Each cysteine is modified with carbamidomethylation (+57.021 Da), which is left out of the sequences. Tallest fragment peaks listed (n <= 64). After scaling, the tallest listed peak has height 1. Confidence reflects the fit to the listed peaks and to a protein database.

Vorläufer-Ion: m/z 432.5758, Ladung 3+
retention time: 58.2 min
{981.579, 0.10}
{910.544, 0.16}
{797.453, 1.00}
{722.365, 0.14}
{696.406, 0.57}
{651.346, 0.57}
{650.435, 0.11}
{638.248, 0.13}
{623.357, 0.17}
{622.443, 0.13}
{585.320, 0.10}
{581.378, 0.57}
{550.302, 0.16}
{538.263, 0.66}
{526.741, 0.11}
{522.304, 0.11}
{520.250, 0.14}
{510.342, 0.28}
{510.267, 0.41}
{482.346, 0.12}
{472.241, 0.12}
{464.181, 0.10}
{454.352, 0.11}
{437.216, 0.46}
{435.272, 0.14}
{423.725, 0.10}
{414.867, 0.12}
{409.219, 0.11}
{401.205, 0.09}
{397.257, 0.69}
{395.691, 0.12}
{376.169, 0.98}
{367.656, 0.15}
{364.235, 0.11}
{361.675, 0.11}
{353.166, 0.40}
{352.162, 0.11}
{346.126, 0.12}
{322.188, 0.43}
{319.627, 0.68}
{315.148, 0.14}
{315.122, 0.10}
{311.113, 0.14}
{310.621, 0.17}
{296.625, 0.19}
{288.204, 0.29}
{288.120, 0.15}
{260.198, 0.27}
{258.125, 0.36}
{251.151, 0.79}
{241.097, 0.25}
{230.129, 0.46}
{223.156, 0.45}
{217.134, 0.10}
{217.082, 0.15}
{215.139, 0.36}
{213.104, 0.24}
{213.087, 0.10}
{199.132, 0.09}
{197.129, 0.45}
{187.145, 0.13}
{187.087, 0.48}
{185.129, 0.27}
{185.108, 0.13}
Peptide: GAWALTDALHIK 99%
Mods: none
Theoretical neutral mass: 1294.7034 Da
Share of listed intensity explained: 30%
Backbone bonds with an ion: 8 of 11
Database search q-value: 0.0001
Neutral mass: 1294.706 Da
Fragment annotation:
m/z 260.20: y2+
m/z 397.26: y3+
m/z 199.13: y3++
m/z 510.34: y4+
m/z 581.38: y5+
m/z 696.41: y6+
m/z 797.45: y7+
m/z 910.54: y8+
m/z 981.58: y9+
m/z 315.15: b3+
m/z 288.12: internal-TDA
m/z 322.19: internal-ALH
m/z 364.24: internal-LHI
m/z 401.21: internal-ALTD
m/z 435.27: internal-ALHI
m/z 437.22: internal-DALH

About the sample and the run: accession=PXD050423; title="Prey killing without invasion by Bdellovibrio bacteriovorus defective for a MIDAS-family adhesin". Sample conditions: organism: Escherichia coli prey with Bdellovibrio bacteriovorus predator; strain: B. bacteriovorus HD100 Δbd0875 on E. coli S17-1; material: empty bdelloplasts enriched by Percoll gradient; genotype: predator deletion of bd0875 (MIDAS adhesin). Digestion was done with trypsin. How were the spectra acquired? On Q Exactive, using HCD.